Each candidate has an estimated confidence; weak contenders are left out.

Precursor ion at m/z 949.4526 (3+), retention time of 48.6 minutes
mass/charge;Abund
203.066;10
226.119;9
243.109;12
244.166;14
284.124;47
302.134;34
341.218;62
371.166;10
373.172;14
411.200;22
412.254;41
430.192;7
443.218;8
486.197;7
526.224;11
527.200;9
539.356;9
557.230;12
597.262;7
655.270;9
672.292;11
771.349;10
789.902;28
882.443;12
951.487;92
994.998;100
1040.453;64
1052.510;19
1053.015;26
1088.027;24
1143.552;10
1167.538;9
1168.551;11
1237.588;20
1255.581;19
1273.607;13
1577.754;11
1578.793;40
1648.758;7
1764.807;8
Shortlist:
1) DSVAGNQADPQGQPLLSKPGDEDDAPPK (0.99)
Elemental formula: C119H188N34O47; Precursor mass error: -0.2 ppm; Matched intensity: 80%; Cleavages seen: 16 of 27; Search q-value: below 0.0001; Protein: AT-rich interactive domain-containing protein 1B (Arid1b, E9Q4N7); Species: Mus musculus; Precursor neutral mass: 2845.336 Da; Residues the ladder does not order: D1-S2, N6-Q7, P10-Q11, G12-Q13, P14-L16, P19-D21, E22-D24, P27-K28
Assignments:
203.066	b2
226.119	internal PQ
243.109	internal NQ
244.166	y2
284.124	b3-18
302.134	b3
341.218	y3
371.166	internal AGNQ
373.172	b4
411.200	internal PQGQ
412.254	y4
430.192	b5
526.224	b6-18
527.200	b6-17
539.356	internal PLLSK
655.270	b7-17
672.292	b7
771.349	y7
789.902	y15^2
882.443	y17^2
994.998	y19^2
1040.453	y10
1052.510	y20^2
1053.015	y20^2 M+1
1088.027	y21^2
1143.552	y22-17^2
1168.551	y11
1237.588	y24^2
1255.581	y12
1578.793	y15

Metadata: This one is from Mus musculus. Peptides were generated by digestion with trypsin. The measurements used Q Exactive HF-X as the mass spectrometer and HCD for fragmentation.